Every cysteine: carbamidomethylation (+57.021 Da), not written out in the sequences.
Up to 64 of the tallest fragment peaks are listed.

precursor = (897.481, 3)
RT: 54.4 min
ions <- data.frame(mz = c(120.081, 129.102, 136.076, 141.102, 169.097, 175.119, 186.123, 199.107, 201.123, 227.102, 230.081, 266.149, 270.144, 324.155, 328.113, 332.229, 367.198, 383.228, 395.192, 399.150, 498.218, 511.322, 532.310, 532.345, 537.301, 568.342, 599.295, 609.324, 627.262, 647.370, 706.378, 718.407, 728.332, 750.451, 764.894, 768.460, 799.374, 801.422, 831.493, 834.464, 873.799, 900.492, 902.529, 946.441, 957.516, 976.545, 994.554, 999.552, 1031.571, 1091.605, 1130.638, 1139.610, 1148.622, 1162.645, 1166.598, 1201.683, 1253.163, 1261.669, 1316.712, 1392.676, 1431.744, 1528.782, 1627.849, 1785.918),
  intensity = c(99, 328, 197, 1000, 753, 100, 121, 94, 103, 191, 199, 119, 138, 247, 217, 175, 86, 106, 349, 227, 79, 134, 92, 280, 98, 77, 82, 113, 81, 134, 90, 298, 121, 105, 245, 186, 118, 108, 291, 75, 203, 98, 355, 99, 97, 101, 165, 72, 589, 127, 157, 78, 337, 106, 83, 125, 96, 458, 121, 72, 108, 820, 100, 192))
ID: APPEPATLKGTVPDDAVEALADSLGKK (confident)
Elemental formula: C118H196N30O41 | Taxon: Homo sapiens | Precursor neutral mass: 2689.421 Da | Residues the ladder does not order: P5-L8, G10-T11, P13-D14, S23-L24, G25-K27
Peaks accounted for: y1-H2O = 129.10; a2 = 141.10; b2 = 169.10; int. KG = 186.12; int. PE-CO = 199.11; int. TV = 201.12; int. PE = 227.10; b3 = 266.15; int. PAT = 270.14; int. PPE = 324.16; int. PDD = 328.11; y3 = 332.23; a4 = 367.20; int. PATL = 383.23; b4 = 395.19; int. PDDA = 399.15; int. PDDAV = 498.22; int. PATLK = 511.32; y5 = 532.35; int. PATLKG = 568.34; int. PEPATL = 609.32; int. PDDAVE = 627.26; y6 = 647.37; y7 = 718.41; y15²⁺ = 764.89; y8 = 831.49; y26³⁺ = 873.80; y9 = 902.53; y19²⁺ = 957.52; y10 = 1031.57; y11 = 1130.64; y23-H2O²⁺ = 1139.61; y23²⁺ = 1148.62; b12 = 1162.65; y12 = 1201.68; y25-NH3²⁺ = 1253.16; y25²⁺ = 1261.67; y13 = 1316.71; y15 = 1528.78; y16 = 1627.85; y18 = 1785.92

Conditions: In terms of species, the sample is from Homo sapiens. Sample details: clinical group: histologically normal; time: fetal; material: testis; extract: basic reversed-phase peptide fractionation; method: basic reversed-phase fractionation, LTQ Orbitrap Elite; fraction: 09. Fragment ions were generated by HCD.